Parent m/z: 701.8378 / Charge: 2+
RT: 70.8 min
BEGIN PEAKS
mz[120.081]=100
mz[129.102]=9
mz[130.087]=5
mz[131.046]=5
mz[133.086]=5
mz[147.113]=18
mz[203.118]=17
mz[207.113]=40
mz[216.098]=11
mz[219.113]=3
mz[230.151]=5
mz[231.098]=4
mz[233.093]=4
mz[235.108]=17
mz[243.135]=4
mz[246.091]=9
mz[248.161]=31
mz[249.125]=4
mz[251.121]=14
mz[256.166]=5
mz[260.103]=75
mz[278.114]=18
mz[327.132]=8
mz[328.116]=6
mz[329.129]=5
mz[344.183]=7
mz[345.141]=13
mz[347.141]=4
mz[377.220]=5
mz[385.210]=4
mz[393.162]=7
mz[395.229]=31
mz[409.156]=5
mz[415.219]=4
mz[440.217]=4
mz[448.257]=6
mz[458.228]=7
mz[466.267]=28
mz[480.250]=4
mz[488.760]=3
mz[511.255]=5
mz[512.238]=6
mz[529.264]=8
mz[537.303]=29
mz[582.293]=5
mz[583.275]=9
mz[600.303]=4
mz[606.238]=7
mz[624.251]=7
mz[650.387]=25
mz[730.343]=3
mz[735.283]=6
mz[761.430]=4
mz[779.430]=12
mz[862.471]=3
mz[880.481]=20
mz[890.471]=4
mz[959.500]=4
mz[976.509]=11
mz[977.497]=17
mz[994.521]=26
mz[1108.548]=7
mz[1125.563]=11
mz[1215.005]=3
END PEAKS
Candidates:
1. [Carbamyl]-SFMNTELAAFTK (prob. 0.99)
Calculated monoisotopic mass: 1401.6599 Da; Bonds covered: 11 of 11; Order not fixed by the main ion series: none
What each peak is: immonium F = 120.081; y1-H2O = 129.102; y1-NH3 = 130.087; b1 = 131.046; y1 = 147.113; internal NT = 216.098; internal AF = 219.113; y2-H2O = 230.151; internal TE = 231.098; internal EL = 243.135; internal MN = 246.091; y2 = 248.161; internal FT = 249.125; internal LAA = 256.166; b2-H2O = 260.103; b2 = 278.114; internal NTE-H2O = 327.132; internal MNT-H2O = 329.129; internal TEL = 344.183; internal NTE = 345.141; internal MNT = 347.141; y3-H2O = 377.220; internal ELAA = 385.210; internal FMN = 393.162; y3 = 395.229; b3 = 409.156; internal TELA = 415.219; y4-H2O = 448.257; internal NTEL = 458.228; y4 = 466.267; y9-H2O^2+ = 488.760; y5 = 537.303; b5-H2O = 606.238; b5 = 624.251; y6 = 650.387; b6-H2O = 735.283; y7 = 779.430; y8-H2O = 862.471; y8 = 880.481; y9-H2O = 976.509; y9-NH3 = 977.497; y9 = 994.521; y10 = 1125.563

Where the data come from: The analysed material came from Homo sapiens. Sample details: clinical group: histologically normal; time: adult; material: monocytes; extract: basic reversed-phase peptide fractionation; method: basic reversed-phase fractionation, LTQ Orbitrap Elite; fraction: 22. Precursors were fragmented using HCD.